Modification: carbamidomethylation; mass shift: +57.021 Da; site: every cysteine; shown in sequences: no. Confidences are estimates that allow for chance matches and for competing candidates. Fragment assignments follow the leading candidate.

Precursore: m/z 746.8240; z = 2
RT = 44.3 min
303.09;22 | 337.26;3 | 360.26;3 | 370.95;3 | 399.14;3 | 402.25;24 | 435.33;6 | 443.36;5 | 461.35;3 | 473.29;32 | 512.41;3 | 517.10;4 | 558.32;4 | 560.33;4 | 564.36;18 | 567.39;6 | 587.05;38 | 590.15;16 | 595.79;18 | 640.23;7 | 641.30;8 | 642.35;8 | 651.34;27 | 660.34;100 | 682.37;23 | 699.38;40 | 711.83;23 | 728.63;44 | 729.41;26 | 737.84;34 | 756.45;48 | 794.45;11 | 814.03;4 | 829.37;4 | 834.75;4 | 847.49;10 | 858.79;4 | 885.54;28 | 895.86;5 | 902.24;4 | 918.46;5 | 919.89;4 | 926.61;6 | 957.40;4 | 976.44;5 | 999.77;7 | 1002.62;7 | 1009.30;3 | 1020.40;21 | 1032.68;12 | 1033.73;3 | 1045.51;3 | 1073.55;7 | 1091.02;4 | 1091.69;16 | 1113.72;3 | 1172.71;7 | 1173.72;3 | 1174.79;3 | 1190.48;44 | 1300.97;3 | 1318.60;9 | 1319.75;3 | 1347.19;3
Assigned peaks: b_2 (303.09), b_3 (360.26), y_3 (402.25), y_4 (473.29), y_10^2+ (567.39), b_5-18 (590.15), y_11^2+ (595.79), y_12-18^2+ (651.34), y_12^2+ (660.34), y_6-17 (682.37), y_6 (699.38), prec-18^2+ (737.84), y_7 (756.45), b_7 (794.45), y_8 (885.54), b_9 (1020.40), y_9 (1032.68), y_9 13C (1033.73), b_10-18 (1073.55), y_11 or b_11 (1190.48), b_12 (1318.60)
Suggested sequence: [Acetyl]-MEGTM[Oxidation]EGPEAVQR
Certainty: 99%
Other possibilities: none
Elemental formula: C59H97N17O24S2; Intensity explained: 61%

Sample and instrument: Protease for the digest: trypsin. Fragment m/z values are accurate only to about 0.5.